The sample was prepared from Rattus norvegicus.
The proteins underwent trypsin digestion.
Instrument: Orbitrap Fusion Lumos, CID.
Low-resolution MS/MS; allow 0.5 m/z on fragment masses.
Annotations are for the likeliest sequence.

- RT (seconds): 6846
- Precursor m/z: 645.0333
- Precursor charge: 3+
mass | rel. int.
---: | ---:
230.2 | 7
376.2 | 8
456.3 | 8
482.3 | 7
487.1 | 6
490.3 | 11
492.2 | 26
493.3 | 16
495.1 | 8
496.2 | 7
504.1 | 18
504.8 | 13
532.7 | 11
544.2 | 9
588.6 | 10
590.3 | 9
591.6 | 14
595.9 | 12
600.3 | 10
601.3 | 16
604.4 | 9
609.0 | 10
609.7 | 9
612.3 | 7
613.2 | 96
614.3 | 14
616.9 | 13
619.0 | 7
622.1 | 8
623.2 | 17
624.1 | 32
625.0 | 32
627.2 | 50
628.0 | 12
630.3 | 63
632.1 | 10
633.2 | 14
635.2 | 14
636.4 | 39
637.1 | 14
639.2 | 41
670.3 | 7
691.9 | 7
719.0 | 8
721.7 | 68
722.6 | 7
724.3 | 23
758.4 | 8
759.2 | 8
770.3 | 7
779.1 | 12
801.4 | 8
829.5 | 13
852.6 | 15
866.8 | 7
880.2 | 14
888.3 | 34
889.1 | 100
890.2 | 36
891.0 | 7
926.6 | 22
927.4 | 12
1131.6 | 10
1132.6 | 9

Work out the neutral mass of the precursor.
(m/z − 1.00728) × 3 = 1932.078 Da.

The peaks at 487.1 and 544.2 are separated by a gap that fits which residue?
The difference is 57.1, which corresponds to glycine (G), residue mass 57.0.

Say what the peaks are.
y_4+ at 487.1; y_5+ at 544.2; y_7+ at 758.4; y_9+ at 926.6; y_12++ at 721.7; y_13++ at 779.1; b_2+ at 492.2; b_7++ at 588.6; b_10++ at 724.3; b_13++ at 880.2; y_8+ or b_12++ at 829.5; y_9+ 13C at 927.4

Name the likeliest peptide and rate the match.
(tmt)-FDGK(tmt)TPATLGPNTR
Confidence in the match: 99%

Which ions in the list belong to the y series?
y4, y5, y7, y9, y12 and y13.

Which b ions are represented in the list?
b2, b7, b10 and b13.